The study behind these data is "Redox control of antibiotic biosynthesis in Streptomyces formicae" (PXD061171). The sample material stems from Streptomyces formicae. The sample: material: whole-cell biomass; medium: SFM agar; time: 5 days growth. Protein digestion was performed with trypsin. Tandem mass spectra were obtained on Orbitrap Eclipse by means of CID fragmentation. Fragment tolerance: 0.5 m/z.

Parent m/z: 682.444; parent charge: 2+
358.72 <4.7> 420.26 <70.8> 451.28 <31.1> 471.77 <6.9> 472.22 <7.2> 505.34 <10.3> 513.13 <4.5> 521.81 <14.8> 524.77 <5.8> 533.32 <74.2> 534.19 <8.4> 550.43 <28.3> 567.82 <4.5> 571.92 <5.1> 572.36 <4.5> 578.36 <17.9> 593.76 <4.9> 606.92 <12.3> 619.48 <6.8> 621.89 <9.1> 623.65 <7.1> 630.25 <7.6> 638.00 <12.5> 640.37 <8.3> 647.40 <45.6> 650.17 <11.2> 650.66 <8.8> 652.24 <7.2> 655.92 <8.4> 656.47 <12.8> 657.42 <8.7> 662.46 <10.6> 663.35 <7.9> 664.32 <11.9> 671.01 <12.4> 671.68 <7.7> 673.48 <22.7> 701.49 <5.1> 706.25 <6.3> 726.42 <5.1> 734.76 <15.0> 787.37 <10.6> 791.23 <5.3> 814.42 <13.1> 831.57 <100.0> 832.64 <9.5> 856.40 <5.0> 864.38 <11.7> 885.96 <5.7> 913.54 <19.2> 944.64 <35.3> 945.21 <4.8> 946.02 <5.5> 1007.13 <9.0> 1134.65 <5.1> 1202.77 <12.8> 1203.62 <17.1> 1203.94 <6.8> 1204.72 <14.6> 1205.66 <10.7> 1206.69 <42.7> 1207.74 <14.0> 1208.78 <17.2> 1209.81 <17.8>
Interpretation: [+304.2071]-DLPALVK[+304.2071]
P(correct): 0.80
Other candidates: [+304.2071]-DIPAIVK[+304.2071] (0.20)
Leucine and isoleucine cannot be told apart here.
Measured neutral mass: 1362.873 Da
Fragment matches (top candidate): 420.26 b1, 451.28 y1, 505.34 a2, 533.32 b2, 534.19 b2 iso1, 550.43 y2, 630.25 b3, 673.48 parent-H2O²⁺, 701.49 b4, 814.42 b5, 831.57 y5, 832.64 y5 iso1, 913.54 b6, 944.64 y6